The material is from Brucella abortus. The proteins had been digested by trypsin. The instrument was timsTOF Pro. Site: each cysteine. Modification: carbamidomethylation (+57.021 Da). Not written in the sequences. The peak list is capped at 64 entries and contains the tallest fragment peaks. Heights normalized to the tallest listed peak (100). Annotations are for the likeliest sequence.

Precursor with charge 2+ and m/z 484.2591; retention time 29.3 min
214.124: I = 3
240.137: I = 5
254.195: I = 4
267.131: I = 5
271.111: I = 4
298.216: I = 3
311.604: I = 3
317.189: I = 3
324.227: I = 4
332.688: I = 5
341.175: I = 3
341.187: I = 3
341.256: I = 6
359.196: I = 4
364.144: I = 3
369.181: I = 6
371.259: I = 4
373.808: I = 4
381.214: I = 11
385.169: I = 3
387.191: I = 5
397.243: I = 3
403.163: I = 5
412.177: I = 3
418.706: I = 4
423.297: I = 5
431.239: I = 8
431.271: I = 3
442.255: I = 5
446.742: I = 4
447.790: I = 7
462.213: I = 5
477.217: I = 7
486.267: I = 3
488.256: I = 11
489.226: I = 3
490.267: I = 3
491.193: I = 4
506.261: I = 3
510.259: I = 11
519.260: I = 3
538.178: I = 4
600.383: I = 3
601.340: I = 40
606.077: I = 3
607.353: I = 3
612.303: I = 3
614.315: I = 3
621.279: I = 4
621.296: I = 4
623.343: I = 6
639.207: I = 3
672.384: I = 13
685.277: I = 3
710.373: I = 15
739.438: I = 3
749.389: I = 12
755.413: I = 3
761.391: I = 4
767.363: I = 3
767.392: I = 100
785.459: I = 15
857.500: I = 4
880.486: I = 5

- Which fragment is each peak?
  y3 +FSK = 381.21 | y4 +E = 510.26 | y5 +L = 623.34 | y6 +S = 710.37 | y7 +G = 767.39 | y8 +L = 880.49 | y7-H2O = 749.39 | b3-H2O = 240.14 | int(GSLE) = 387.19

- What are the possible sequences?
  #1 SLGSLEFSK (0.99)

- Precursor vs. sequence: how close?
  The calculated m/z comes out at 484.2584, for an error of +1.5 ppm.

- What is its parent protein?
  Aminotransferase (BruAb1_1276, Q57CM1), residues 335 to 343.

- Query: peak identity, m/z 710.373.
  The ion observed at m/z 710.373 is y6. It represents the last 6 residues (SLEFSK), charge 1+.